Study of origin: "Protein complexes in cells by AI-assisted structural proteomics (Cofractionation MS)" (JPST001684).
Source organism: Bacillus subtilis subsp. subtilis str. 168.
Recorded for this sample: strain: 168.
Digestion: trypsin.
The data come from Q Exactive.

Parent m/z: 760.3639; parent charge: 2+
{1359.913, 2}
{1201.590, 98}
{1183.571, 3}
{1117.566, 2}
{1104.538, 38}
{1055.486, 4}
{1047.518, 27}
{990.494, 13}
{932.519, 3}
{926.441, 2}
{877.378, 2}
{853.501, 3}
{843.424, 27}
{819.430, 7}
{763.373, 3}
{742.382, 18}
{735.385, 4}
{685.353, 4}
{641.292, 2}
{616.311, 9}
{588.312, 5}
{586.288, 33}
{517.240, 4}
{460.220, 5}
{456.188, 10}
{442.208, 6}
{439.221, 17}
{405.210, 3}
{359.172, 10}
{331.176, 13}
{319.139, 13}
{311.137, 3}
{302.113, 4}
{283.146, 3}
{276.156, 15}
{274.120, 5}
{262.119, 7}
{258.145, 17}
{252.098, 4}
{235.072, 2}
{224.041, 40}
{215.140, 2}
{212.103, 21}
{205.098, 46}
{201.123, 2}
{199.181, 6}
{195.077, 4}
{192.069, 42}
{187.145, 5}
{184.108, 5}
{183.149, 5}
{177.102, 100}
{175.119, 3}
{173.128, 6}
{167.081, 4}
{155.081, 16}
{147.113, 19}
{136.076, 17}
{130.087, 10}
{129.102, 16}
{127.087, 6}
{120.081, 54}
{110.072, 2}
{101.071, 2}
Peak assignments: {"y1 +K": 147.11, "y2 +E": 276.16, "y3 +Y": 439.22, "y4 +F": 586.29, "y5 +V": 685.35, "y6 +G": 742.38, "y7 +T": 843.42, "y8 +F": 990.49, "y9 +G": 1047.52, "y10 +G": 1104.54, "y11 +P": 1201.59, "b2 +GF": 205.10, "b3 +N": 319.14, "y1-H2O": 129.10, "y1-NH3": 130.09, "y2-H2O": 258.15, "y11-H2O": 1183.57, "b3-NH3": 302.11, "b5-NH3": 456.19, "a2": 177.10, "int PG-CO": 127.09, "int PG": 155.08, "int NP-CO": 184.11, "int NP": 212.10, "int FN": 262.12, "int FNP": 359.17, "int PGGFT": 460.22, "int PGGFTG": 517.24, "Imm-F": 120.08, "Imm-Y": 136.08}
First choice: GFNPGGFTGVFYEK (confidence 99%)
Modified residues: none; Monoisotopic mass: 1518.7143 Da; Error: -0.7 ppm; Bond coverage: 12 of 13; Organism: Bacillus subtilis; Neutral mass: 1518.713 Da